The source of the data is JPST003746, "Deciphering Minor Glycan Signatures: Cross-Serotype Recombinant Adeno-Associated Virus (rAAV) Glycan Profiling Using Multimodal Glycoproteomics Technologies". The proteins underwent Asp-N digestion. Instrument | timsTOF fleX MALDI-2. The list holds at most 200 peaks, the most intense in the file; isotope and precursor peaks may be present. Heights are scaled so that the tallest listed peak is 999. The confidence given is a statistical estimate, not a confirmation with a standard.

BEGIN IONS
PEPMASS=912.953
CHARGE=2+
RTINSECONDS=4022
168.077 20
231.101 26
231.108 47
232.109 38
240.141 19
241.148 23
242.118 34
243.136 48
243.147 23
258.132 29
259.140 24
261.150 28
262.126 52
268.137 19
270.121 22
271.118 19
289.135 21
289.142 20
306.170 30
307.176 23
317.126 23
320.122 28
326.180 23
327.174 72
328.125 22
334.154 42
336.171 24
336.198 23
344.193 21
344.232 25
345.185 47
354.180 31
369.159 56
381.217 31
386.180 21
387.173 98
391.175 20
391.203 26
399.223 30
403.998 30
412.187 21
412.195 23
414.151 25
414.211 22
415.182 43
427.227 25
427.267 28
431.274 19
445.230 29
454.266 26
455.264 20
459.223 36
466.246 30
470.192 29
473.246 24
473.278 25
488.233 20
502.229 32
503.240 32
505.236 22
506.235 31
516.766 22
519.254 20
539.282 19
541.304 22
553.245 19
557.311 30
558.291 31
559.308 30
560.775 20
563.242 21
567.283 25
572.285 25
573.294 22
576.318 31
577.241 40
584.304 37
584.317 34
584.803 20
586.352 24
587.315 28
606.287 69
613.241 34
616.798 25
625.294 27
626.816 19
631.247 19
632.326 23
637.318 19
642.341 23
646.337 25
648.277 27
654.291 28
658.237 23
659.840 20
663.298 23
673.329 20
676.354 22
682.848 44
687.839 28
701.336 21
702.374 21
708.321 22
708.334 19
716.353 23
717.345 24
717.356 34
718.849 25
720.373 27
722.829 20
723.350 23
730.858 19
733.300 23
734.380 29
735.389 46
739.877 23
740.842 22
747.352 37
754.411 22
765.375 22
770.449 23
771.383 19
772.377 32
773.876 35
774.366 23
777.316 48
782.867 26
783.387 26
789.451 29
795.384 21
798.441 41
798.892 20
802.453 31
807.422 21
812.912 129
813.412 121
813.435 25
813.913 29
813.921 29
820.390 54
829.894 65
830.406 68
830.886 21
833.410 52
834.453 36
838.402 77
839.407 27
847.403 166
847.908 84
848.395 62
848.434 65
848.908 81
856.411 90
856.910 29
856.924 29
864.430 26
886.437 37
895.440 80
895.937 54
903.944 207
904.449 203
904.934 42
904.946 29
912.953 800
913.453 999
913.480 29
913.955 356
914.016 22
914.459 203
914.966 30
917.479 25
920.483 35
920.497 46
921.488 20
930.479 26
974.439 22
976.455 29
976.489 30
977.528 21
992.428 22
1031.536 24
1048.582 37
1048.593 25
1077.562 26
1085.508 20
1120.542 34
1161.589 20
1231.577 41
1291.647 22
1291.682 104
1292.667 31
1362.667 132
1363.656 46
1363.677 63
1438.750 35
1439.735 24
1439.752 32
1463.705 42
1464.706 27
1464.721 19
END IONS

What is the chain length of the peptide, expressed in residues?
Its length is 15 residues.

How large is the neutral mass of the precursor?
That works out to 1823.891 Da: (m/z − 1.00728) × 2.

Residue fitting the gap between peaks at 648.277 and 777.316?
Spacing 129.039 -> glutamate (E), residue mass 129.043.

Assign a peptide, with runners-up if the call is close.
EAWFNEKSKELTTEI
Est. probability: 99%
Close rivals: n/a

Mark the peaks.
243.136 is y2-H2O+ | 344.232 is internal-KSK | 369.159 is b3-H2O+ | 387.173 is b3+ | 445.230 is y4-H2O+ | 459.223 is internal-NEKS | 519.254 is internal-FNEK | 560.775 is b9++ | 576.318 is y5+ | 577.241 is internal-WFNE | 625.294 is b10++ | 631.247 is b5-NH3+ | 646.337 is y11++ | 648.277 is b5+ | 673.329 is b11-NH3++ | 723.350 is b12-H2O++ | 773.876 is b13-H2O++ | 774.366 is b13-NH3++ | 777.316 is b6+ | 812.912 is y13++ | 813.412 is y13++ isotope | 813.913 is y13++ 2nd isotope | 813.921 is y13++ 2nd isotope | 838.402 is b14-H2O++ | 847.403 is b14++ | 847.908 is b14++ isotope | 848.434 is y14++ | 903.944 is precursor-H2O++ | 904.449 is precursor-H2O++ isotope | 904.946 is precursor-H2O++ 2nd isotope | 912.953 is precursor++ | 913.453 is precursor++ isotope | 913.955 is precursor++ 2nd isotope | 914.459 is precursor++ 3rd isotope | 920.497 is y8+ | 974.439 is b8-H2O+ | 992.428 is b8+ | 1048.593 is y9+ | 1120.542 is b9+ | 1231.577 is b10-H2O+ | 1291.682 is y11+ | 1362.667 is b11+ | 1363.677 is b11+ isotope | 1438.750 is y12+ | 1439.752 is y12+ isotope | 1463.705 is b12+ | 1464.706 is b12+ isotope

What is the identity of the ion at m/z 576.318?
m/z 576.318, ion y5+, the last 5 residues (LTTEI), charge 1+.